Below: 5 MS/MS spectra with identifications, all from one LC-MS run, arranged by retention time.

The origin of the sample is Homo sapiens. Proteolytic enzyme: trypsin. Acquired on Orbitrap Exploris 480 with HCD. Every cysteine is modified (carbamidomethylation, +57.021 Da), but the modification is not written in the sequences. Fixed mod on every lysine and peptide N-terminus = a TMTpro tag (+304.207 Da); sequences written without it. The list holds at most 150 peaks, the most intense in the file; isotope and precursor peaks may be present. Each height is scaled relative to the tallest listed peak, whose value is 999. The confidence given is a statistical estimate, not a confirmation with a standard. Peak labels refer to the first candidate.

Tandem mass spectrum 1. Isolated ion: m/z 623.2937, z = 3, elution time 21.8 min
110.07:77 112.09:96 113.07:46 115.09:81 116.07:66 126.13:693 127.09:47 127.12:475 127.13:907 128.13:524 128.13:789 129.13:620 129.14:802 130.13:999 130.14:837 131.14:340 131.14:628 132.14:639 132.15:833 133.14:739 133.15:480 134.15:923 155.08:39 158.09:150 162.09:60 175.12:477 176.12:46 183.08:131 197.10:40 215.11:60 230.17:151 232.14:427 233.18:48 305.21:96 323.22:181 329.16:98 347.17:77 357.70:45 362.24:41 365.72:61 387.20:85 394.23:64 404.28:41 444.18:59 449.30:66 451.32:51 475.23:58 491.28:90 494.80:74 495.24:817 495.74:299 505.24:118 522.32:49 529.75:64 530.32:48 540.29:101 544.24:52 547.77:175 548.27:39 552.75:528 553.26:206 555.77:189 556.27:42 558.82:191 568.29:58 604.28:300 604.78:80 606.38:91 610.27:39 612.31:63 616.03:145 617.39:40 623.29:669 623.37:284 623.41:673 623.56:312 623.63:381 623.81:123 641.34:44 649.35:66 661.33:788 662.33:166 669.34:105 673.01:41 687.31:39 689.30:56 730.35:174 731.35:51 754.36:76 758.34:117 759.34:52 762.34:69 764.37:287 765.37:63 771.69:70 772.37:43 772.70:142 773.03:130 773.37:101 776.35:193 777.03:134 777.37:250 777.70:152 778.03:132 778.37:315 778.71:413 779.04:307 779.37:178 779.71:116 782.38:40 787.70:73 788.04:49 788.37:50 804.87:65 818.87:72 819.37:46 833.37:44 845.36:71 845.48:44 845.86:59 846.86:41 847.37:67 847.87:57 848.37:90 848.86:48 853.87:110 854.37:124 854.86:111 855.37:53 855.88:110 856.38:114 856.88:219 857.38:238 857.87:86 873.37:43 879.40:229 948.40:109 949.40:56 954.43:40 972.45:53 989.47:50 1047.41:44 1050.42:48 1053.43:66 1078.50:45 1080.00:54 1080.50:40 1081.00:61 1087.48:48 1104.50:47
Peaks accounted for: y1 = 175.12, y2 = 232.14, y5 = 505.24, y7 = 661.33, y8 = 776.35, y10 = 989.47, y10^2+ = 495.24, y11 = 1104.50, y11^2+ = 552.75, y12^2+ = 610.27, y14^2+ = 689.30, b1 = 362.24, b2 = 491.28, b4 = 649.35, b5 = 764.37, b6 = 879.40, b9^2+ = 604.28, b13^2+ = 754.36, b14^2+ = 818.87, y1-NH3 = 158.09, y2-NH3 = 215.11, y8-H2O = 758.34, y10-NH3 = 972.45, y11-NH3 = 1087.48, y11-NH3^2+ = 544.24, parent^3+ = 623.29, internal-DGR = 329.16, internal-DDGR = 444.18, R-NH3 immonium = 112.09, tag ion = 305.21, reporter = 126.13, reporter = 127.12, reporter = 127.13, reporter = 128.13, reporter = 128.13, reporter = 129.13, reporter = 129.14, reporter = 130.13, reporter = 130.14, reporter = 131.14, reporter = 131.14, reporter = 132.14, reporter = 132.15, reporter = 133.14, reporter = 133.15, reporter = 134.15, y1 isotope = 176.12, y10^2+ isotope = 495.74, y11^2+ isotope = 553.26, b9^2+ isotope = 604.78, y7 isotope = 662.33, y8-H2O isotope = 759.34, b5 isotope = 765.37, b14^2+ isotope = 819.37
Peptide candidates:
* GETGDDGRDGVGSEGR | confident, 99%
Chemical formula: C66[13C]7H119N23[15N]2O32

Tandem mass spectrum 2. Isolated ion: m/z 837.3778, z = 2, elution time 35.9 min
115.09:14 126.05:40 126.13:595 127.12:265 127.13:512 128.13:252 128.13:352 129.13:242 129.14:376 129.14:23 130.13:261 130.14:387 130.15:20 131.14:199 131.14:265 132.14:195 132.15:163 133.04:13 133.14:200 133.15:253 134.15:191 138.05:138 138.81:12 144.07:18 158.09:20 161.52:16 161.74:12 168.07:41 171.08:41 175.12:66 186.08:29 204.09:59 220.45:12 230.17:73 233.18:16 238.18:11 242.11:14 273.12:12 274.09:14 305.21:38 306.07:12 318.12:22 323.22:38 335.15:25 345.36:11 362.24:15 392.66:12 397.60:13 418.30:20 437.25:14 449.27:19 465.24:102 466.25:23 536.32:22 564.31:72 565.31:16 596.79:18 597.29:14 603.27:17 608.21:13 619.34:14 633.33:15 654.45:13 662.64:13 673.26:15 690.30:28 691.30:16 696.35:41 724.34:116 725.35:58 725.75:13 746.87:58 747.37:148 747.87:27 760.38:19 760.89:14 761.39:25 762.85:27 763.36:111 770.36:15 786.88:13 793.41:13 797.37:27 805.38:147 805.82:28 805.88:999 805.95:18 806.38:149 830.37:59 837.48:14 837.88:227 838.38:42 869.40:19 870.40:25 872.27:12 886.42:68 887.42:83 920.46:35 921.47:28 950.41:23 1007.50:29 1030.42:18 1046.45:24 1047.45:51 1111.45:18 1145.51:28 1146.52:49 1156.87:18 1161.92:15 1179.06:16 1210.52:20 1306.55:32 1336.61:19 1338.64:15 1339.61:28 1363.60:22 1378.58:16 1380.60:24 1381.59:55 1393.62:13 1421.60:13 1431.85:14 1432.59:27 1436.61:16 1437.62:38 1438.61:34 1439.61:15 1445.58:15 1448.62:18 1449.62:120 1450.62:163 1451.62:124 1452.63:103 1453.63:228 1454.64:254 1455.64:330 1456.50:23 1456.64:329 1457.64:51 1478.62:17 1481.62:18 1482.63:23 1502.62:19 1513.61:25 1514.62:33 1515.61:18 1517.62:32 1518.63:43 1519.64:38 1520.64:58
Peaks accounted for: y1 = 175.12, y2 = 335.15, y8 = 950.41, b1 = 465.24, b2 = 564.31, b3 = 724.34, b5 = 920.46, b6 = 1007.50, b9 = 1339.61, y1-NH3 = 158.09, y2-NH3 = 318.12, y5-CH4SO = 603.27, y6-CH4SO = 690.30, y8-CH4SO = 886.42, y9-CH4SO = 1046.45, y10-CH4SO = 1145.51, b10-H2O = 1481.62, a1 = 437.25, a2 = 536.32, a3 = 696.35, parent-CH4SO^2+ = 805.38, C(cam) immonium = 133.04, tag ion = 305.21, reporter = 126.13, reporter = 127.12, reporter = 127.13, reporter = 128.13, reporter = 128.13, reporter = 129.13, reporter = 129.14, reporter = 129.14, reporter = 130.13, reporter = 130.14, reporter = 130.15, reporter = 131.14, reporter = 131.14, reporter = 132.14, reporter = 132.15, reporter = 133.14, reporter = 133.15, reporter = 134.15, b1 isotope = 466.25, b2 isotope = 565.31, y6-CH4SO isotope = 691.30, b3 isotope = 725.35, b5 isotope = 921.47, b10-H2O isotope = 1482.63
Peptide candidates:
* CVCPVSNAM[Oxidation]CR | probable, 90%
Chemical formula: C59[13C]7H113N19[15N]2O21S4

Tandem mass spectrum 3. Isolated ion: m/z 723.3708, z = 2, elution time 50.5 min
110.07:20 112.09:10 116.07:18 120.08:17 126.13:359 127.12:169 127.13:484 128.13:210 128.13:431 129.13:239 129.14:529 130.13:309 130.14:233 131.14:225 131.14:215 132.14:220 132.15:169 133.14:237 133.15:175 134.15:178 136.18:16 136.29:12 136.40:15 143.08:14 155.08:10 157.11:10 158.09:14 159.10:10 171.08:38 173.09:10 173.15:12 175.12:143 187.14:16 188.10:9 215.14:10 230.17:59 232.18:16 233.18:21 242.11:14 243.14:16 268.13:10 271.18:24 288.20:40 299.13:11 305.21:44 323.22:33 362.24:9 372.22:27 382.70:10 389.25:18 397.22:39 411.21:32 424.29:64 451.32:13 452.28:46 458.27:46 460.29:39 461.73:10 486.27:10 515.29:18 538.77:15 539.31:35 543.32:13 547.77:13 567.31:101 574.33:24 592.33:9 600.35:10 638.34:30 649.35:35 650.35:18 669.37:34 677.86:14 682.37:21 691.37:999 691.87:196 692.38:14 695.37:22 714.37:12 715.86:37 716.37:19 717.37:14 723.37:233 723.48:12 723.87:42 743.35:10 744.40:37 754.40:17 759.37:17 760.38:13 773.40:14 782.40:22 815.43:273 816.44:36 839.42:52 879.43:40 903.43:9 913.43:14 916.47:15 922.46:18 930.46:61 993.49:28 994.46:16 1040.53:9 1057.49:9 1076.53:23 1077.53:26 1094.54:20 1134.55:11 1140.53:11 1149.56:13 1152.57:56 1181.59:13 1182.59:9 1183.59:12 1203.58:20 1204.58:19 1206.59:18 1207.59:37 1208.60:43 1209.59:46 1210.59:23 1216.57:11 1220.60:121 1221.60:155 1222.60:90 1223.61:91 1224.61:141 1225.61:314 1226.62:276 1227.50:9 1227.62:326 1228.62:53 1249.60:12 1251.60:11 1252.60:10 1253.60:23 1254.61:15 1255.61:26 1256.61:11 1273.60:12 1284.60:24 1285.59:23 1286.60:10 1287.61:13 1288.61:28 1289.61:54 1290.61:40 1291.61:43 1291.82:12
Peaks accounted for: y1 = 175.12, y2 = 288.20, y3 = 389.25, y4 = 460.29, y9 = 879.43, y10 = 994.46, b1 = 452.28, b2 = 567.31, b3 = 638.34, b4 = 695.37, b5 = 782.40, b6 = 839.42, b8 = 1057.49, y1-H2O = 157.11, y1-NH3 = 158.09, y2-NH3 = 271.18, y3-NH3 = 372.22, y5-CH4SO = 543.32, y6-CH4SO = 600.35, y8-CH4SO = 744.40, y9-CH4SO = 815.43, y10-CH4SO = 930.46, b7-CH4SO = 922.46, b8-CH4SO = 993.49, b9-CH4SO = 1094.54, b9-H2O = 1140.53, b10-H2O = 1253.60, a1 = 424.29, a2 = 539.31, a5 = 754.40, parent-CH4SO^2+ = 691.37, parent-H2O^2+ = 714.37, parent^2+ = 723.37, R-NH3 immonium = 112.09, F immonium = 120.08, tag ion = 305.21, reporter = 126.13, reporter = 127.12, reporter = 127.13, reporter = 128.13, reporter = 128.13, reporter = 129.13, reporter = 129.14, reporter = 130.13, reporter = 130.14, reporter = 131.14, reporter = 131.14, reporter = 132.14, reporter = 132.15, reporter = 133.14, reporter = 133.15, reporter = 134.15, parent-CH4SO^2+ isotope = 691.87, parent-CH4SO^2+ 2nd isotope = 692.38, parent^2+ isotope = 723.87, y9-CH4SO isotope = 816.44, b10-H2O isotope = 1254.61
Peptide candidates:
* FDAGSGM[Oxidation]ATIR | confident, 99%
Chemical formula: C55[13C]7H101N15[15N]2O20S

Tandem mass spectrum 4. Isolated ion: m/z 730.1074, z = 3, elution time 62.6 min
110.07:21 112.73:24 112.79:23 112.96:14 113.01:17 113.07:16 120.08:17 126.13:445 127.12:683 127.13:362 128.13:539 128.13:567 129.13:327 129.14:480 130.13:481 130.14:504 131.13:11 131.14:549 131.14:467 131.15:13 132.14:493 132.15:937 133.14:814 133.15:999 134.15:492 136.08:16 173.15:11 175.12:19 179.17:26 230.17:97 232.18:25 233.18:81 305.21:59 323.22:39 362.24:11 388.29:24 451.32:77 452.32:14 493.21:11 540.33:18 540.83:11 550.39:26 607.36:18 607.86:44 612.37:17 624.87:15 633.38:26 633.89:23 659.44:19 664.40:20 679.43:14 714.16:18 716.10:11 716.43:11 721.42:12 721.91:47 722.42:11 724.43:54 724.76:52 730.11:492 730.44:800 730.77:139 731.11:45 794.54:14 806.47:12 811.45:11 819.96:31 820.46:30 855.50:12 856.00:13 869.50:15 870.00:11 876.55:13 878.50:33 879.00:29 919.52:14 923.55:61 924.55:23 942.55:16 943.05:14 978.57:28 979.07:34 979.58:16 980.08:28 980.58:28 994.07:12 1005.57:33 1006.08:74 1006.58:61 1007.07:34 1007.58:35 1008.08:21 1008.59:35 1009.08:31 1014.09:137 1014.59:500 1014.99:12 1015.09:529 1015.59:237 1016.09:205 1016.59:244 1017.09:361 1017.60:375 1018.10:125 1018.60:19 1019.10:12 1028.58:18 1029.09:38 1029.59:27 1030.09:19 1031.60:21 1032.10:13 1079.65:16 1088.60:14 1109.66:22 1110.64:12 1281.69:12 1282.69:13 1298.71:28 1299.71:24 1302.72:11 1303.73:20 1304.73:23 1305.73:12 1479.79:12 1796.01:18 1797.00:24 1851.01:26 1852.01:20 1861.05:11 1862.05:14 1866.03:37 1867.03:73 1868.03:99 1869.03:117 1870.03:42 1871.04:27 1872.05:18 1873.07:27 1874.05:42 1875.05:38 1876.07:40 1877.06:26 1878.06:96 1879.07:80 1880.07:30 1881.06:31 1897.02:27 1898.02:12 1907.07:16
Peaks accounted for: y1 = 451.32, y2 = 550.39, y3 = 679.43, y5 = 923.55, y6 = 1079.65, y6^2+ = 540.33, b1 = 362.24, b2 = 794.54, b4 = 1109.66, b5^2+ = 633.38, b8^2+ = 819.96, b9^2+ = 869.50, b5-NH3^2+ = 624.87, b8-NH3^2+ = 811.45, parent-NH3^3+ = 724.43, parent^3+ = 730.11, F immonium = 120.08, tag ion = 305.21, reporter = 126.13, reporter = 127.12, reporter = 127.13, reporter = 128.13, reporter = 128.13, reporter = 129.13, reporter = 129.14, reporter = 130.13, reporter = 130.14, reporter = 131.13, reporter = 131.14, reporter = 131.14, reporter = 131.15, reporter = 132.14, reporter = 132.15, reporter = 133.14, reporter = 133.15, reporter = 134.15, y1 isotope = 452.32, y6^2+ isotope = 540.83, b5^2+ isotope = 633.89, parent-NH3^3+ isotope = 724.76, parent^3+ isotope = 730.44, parent^3+ 2nd isotope = 730.77, parent^3+ 3rd isotope = 731.11, b8^2+ isotope = 820.46, b9^2+ isotope = 870.00, y5 isotope = 924.55
Peptide candidates:
* GKWERPFEVK | probable, 90%
Chemical formula: C84[13C]21H165N19[15N]6O24

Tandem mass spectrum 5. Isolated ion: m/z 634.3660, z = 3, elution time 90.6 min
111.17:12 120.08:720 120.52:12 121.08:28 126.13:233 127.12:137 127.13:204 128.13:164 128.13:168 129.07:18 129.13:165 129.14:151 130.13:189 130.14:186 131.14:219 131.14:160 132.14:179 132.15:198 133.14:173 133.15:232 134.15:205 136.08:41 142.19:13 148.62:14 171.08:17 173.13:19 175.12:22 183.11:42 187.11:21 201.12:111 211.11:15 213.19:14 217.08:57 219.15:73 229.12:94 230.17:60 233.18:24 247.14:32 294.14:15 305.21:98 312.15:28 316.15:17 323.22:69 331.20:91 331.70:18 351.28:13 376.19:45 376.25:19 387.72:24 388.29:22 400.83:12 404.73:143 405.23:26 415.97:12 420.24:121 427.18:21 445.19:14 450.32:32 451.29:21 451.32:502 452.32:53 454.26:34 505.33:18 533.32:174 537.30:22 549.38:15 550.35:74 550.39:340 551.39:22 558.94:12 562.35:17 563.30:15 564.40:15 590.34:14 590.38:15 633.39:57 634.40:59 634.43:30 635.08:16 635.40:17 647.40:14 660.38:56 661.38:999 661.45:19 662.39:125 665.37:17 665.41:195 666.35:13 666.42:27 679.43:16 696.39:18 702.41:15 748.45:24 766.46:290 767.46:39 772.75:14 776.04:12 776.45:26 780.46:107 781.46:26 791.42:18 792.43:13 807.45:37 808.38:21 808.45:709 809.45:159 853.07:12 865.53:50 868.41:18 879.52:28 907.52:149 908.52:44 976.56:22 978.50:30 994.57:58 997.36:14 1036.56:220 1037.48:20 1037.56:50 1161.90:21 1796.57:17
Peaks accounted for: y1 = 451.32, y2 = 550.39, y3 = 665.41, y4 = 766.46, y5 = 865.53, y6 = 994.57, b1 = 420.24, b2 = 533.32, b3 = 661.38, b4 = 808.45, b5 = 907.52, b6 = 1036.56, y3-H2O = 647.40, y4-H2O = 748.45, y6-H2O = 976.56, b4-NH3 = 791.42, a2 = 505.33, a4 = 780.46, a5 = 879.52, internal-VT-CO = 173.13, internal-VT-H2O = 183.11, internal-VT = 201.12, internal-VE-H2O = 211.11, internal-TD = 217.08, internal-FV-CO = 219.15, internal-VE = 229.12, internal-FV = 247.14, internal-VTD = 316.15, internal-FVE = 376.19, internal-EVTD = 445.19, F immonium = 120.08, tag ion = 305.21, reporter = 126.13, reporter = 127.12, reporter = 127.13, reporter = 128.13, reporter = 128.13, reporter = 129.13, reporter = 129.14, reporter = 130.13, reporter = 130.14, reporter = 131.14, reporter = 131.14, reporter = 132.14, reporter = 132.15, reporter = 133.14, reporter = 133.15, reporter = 134.15, F immonium isotope = 121.08, y1 isotope = 452.32, y2 isotope = 551.39, b3 isotope = 662.39, y3 isotope = 666.42, y4 isotope = 767.46, a4 isotope = 781.46, b4-NH3 isotope = 792.43, b4 isotope = 809.45, b5 isotope = 908.52, b6 isotope = 1037.56
Peptide candidates:
* DLQFVEVTDVK | confident, 99%
Chemical formula: C74[13C]14H143N15[15N]4O26